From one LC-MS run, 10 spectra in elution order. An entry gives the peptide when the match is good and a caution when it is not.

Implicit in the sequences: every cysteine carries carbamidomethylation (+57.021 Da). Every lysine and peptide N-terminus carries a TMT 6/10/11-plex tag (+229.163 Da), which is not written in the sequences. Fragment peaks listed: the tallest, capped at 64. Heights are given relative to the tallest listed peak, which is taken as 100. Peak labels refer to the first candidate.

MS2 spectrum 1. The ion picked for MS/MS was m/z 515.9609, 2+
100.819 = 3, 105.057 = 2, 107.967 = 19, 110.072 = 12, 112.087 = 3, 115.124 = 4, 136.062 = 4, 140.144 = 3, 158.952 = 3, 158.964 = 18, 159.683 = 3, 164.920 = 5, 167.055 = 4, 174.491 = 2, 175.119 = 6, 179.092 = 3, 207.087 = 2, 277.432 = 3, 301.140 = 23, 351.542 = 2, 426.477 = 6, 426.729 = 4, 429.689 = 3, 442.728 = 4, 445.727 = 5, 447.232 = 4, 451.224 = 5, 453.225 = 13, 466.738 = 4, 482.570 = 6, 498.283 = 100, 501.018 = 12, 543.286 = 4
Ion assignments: no ion series assigned
Sequences that fit: no peptide assigned

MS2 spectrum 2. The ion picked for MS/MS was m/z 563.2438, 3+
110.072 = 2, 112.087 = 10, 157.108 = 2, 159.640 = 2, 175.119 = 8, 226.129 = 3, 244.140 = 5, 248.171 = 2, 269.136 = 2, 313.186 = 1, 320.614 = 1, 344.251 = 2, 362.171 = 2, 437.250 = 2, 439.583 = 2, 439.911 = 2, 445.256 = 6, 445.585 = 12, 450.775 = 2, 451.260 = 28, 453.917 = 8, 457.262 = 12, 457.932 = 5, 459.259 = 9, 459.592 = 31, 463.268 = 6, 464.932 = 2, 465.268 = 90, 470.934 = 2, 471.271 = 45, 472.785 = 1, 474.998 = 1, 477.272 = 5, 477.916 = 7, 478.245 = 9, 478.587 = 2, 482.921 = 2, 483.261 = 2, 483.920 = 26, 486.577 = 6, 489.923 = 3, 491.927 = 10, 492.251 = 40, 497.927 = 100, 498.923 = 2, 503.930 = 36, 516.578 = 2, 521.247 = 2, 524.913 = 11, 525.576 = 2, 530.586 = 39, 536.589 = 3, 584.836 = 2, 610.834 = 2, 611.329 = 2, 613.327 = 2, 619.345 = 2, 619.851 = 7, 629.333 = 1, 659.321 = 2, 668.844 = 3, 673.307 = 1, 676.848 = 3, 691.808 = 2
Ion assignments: no ion series assigned
Sequences that fit: unidentified

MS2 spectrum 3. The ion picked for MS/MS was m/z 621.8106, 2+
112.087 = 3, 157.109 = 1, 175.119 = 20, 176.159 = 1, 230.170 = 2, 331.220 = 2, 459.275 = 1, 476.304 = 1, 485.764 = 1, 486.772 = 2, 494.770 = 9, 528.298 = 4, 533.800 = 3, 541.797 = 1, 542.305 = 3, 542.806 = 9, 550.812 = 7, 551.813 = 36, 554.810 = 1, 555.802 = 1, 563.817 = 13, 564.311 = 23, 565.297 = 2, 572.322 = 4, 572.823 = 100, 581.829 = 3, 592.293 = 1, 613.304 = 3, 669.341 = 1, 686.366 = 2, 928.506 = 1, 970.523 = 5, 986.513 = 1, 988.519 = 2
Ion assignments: 175.119: y1 +R; 331.220: b1 +T; 459.275: b2 +Q; 157.109: y1-H2O; 686.366: y6-H3PO4; 528.298: b3-H3PO4; 970.523: b7-H3PO4; 485.764: b7-H3PO4++; 572.823: precursor-H3PO4++; 613.304: precursor-NH3++; 112.087: imm(R-NH3); 230.170: whole tag
Sequences that fit:
1. TQS[+79.9663]GQTRR: toss-up, 45%
2. TQSGQT[+79.9663]RR: long shot, 15%
Same sequence; the site is what is uncertain.

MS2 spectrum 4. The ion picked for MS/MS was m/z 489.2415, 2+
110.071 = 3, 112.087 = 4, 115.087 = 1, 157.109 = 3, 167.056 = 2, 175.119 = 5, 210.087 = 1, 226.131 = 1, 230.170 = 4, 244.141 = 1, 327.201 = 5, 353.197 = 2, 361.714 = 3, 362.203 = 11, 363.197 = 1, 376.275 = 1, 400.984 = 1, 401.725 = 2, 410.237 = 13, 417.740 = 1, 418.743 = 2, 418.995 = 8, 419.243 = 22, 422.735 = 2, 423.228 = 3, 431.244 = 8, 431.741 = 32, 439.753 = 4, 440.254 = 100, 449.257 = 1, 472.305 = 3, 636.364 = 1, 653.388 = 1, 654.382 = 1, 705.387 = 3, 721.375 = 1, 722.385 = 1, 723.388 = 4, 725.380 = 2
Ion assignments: no ion series assigned
Sequences that fit: no confident match

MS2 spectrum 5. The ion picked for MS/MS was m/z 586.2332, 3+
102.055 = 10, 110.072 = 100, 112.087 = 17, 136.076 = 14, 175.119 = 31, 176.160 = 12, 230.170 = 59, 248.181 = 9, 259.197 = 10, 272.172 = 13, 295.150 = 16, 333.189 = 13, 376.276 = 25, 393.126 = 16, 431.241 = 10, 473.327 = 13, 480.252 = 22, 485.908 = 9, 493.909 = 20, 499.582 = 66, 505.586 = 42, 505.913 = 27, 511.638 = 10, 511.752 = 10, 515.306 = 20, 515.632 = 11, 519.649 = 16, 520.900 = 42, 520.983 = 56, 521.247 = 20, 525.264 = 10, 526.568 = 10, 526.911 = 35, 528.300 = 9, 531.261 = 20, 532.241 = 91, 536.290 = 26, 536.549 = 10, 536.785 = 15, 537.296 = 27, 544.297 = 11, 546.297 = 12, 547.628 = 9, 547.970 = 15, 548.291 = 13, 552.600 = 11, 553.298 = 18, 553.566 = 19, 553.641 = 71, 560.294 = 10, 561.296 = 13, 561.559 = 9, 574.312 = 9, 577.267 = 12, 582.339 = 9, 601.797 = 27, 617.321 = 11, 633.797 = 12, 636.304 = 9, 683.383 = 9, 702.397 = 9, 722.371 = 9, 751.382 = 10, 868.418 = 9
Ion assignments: no ion series assigned
Sequences that fit: no confident match

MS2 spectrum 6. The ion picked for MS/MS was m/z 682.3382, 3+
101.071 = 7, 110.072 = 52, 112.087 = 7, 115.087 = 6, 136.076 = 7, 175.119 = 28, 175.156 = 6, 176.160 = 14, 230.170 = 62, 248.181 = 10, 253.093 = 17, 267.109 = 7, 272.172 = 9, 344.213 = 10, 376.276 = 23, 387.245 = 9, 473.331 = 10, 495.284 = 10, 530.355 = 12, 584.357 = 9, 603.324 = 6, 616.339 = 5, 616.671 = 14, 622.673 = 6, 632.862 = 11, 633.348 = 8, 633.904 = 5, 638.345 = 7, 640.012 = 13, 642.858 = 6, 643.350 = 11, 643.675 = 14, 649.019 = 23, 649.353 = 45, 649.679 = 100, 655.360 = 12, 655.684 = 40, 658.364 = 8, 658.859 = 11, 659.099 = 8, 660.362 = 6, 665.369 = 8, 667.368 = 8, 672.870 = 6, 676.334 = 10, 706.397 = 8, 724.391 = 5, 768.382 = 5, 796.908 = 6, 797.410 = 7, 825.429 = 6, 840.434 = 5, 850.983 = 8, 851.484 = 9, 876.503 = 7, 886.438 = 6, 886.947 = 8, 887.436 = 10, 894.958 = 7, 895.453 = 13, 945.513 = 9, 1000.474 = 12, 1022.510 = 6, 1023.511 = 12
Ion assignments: 376.276: y1 +K; 530.355: y3 +PG; 387.245: y5++ +SR; 495.284: y7++ +SE; 603.324: y9++ +SE; 768.382: y13++; 649.679: precursor-H3PO4+++; 676.334: precursor-H2O+++; 112.087: imm(R-NH3); 230.170: whole tag
Sequences that fit:
1. S[+79.9663]LGSGESESESRPGK: long shot, 15%
2. SLGS[+79.9663]GESESESRPGK: long shot, 15%
Same sequence; the site is what is uncertain.

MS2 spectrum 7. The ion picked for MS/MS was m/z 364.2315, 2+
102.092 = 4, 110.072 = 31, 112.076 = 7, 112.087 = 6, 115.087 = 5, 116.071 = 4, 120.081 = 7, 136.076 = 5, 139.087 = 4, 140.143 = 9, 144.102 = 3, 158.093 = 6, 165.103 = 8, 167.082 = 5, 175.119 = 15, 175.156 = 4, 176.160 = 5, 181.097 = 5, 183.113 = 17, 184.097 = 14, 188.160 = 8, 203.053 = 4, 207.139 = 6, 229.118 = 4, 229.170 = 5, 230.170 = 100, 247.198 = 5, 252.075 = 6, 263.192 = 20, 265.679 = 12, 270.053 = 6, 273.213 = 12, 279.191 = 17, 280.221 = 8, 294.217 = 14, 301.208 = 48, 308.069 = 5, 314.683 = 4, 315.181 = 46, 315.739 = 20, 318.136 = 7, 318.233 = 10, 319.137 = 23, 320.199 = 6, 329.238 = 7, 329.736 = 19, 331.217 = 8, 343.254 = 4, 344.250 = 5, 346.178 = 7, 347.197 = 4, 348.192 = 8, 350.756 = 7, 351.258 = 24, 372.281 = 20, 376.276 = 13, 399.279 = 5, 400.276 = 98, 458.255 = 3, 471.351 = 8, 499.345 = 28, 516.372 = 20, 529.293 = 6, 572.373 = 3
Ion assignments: no ion series assigned
Sequences that fit: unassigned

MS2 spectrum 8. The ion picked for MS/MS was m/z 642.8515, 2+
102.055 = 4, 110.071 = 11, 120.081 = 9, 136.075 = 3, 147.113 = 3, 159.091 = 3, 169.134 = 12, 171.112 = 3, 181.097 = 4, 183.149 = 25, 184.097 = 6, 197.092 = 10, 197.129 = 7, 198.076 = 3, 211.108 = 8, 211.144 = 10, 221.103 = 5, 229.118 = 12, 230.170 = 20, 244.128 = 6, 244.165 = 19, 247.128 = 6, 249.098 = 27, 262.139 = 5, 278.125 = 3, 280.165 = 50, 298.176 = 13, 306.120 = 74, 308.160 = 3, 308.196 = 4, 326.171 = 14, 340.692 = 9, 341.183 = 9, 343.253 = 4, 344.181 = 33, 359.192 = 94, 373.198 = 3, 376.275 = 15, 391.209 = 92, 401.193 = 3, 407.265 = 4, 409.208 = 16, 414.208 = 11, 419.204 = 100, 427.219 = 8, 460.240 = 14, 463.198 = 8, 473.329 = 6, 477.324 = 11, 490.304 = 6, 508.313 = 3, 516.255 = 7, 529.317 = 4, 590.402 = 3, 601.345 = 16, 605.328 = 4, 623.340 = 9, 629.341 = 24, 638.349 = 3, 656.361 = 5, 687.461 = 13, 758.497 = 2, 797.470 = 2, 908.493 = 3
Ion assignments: no ion series assigned
Sequences that fit: no reliable match

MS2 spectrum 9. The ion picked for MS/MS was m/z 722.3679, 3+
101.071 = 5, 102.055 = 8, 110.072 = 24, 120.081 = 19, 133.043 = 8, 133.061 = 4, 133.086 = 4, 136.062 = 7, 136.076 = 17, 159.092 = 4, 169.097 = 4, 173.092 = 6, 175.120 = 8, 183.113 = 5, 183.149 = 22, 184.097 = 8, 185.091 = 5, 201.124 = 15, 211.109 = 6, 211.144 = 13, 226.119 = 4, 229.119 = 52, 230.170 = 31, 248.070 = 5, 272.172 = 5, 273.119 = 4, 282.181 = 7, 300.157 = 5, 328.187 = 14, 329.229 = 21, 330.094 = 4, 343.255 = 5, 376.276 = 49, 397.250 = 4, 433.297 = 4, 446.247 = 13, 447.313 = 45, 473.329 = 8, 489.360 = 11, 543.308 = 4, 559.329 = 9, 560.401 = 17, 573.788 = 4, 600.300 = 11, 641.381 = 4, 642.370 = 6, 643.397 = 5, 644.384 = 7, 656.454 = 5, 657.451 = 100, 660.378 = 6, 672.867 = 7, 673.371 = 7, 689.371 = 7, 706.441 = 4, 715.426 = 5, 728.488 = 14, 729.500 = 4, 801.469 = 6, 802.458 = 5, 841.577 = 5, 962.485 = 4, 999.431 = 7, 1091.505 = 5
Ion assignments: no ion series assigned
Sequences that fit: not identified

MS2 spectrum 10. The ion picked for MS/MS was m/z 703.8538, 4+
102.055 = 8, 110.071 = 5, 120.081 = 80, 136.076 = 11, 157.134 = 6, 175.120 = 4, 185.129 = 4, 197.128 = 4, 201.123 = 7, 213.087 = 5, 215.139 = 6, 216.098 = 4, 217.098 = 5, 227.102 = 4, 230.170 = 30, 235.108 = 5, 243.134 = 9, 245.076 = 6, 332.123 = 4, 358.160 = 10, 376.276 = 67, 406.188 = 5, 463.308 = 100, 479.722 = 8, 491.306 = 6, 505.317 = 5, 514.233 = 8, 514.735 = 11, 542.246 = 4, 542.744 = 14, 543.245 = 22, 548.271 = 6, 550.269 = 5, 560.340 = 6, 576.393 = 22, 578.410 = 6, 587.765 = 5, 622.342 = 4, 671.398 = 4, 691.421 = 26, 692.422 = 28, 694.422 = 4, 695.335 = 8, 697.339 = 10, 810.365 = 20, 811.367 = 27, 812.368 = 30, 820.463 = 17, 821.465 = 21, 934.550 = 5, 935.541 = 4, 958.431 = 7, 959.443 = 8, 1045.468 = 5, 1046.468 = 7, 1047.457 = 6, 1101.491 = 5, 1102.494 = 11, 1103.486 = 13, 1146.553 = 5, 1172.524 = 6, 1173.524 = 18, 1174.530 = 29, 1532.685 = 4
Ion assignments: no ion series assigned
Sequences that fit: unidentified
Some peaks fit a peptide that may have been co-isolated: TCGFDFSGALEDISK, charge 3, m/z 702.36; its peaks: 376.276: y1; 463.308: y2; 548.271: b3; 576.393: y3; 691.421: y4; 695.335: b4; 810.365: b5; 820.463: y5; 1101.491: b8; 1172.524: b9

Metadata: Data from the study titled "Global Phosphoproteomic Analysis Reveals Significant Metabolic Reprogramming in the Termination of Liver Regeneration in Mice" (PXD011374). Sampled organism(s): Mus musculus. Liver lysed in 8 M urea, reduced, alkylated and trypsin-digested. Peptides TMT-labelled and pooled, fractionated by high-pH reverse-phase HPLC into 12 fractions, IMAC phosphopeptide enrichment, then LC-MS/MS on a Q Exactive Plus. Sample details: material: liver; extract: phosphopeptides (IMAC enrichment). Digestion: trypsin. Instrument = Q Exactive Plus; fragmentation = HCD.